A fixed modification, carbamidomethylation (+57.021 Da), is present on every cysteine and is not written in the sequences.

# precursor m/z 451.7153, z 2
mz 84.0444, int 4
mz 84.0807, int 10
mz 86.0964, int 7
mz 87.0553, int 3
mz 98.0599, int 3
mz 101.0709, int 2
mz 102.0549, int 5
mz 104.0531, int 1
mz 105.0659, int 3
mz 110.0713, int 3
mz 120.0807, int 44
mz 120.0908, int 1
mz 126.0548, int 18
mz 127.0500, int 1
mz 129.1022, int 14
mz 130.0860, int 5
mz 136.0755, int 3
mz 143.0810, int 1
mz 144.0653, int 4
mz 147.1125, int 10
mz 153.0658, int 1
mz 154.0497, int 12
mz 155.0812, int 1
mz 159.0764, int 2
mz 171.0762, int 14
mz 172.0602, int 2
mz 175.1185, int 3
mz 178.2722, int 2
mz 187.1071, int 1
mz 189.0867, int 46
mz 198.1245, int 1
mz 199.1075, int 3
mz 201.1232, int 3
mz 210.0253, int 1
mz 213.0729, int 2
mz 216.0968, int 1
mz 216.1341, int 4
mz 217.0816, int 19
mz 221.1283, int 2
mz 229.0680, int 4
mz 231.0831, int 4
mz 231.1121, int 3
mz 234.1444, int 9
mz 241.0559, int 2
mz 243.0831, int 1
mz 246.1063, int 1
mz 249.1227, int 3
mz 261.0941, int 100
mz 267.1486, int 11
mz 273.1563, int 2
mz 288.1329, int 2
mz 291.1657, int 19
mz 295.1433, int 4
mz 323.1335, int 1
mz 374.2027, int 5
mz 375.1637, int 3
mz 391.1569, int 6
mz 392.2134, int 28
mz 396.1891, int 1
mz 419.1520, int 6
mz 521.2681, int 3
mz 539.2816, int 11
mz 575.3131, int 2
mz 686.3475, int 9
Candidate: SEFFTGSK
Confidence: 99%
Mods: none
Theoretical neutral mass: 901.4181 Da
Intensity explained: 55%
Backbone bonds with an ion: 6 of 7
Source protein: 45 kDa calcium-binding protein (SDF4, Q9BRK5)
Specificity: one end was not made by the enzyme
Peak identities:
84.0444 → E-18 immonium
84.0807 → K-17 immonium
102.0549 → E immonium
120.0807 → F immonium
129.1022 → y1-18
130.0860 → y1-17
147.1125 → y1
159.0764 → internal TG
189.0867 → a2
216.1341 → y2-18
217.0816 → b2
221.1283 → internal FT-28
231.1121 → internal FT-18
234.1444 → y2
246.1063 → internal TGS
249.1227 → internal FT
267.1486 → internal FF-28
273.1563 → y3-18
291.1657 → y3
295.1433 → internal FF
374.2027 → y4-18
392.2134 → y4
396.1891 → internal FFT
521.2681 → y5-18
539.2816 → y5
686.3475 → y6

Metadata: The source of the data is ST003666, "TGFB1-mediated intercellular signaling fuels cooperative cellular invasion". Source species: Homo sapiens. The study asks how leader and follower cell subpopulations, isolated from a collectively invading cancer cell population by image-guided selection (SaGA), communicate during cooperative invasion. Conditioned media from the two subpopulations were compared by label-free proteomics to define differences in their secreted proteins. Sample conditions: material: conditioned medium; strain: follower subpopulation. Peptides were generated by digestion with trypsin. The instrument was Thermo Orbitrap Fusion Lumos Tribrid, and the fragmentation method was HCD.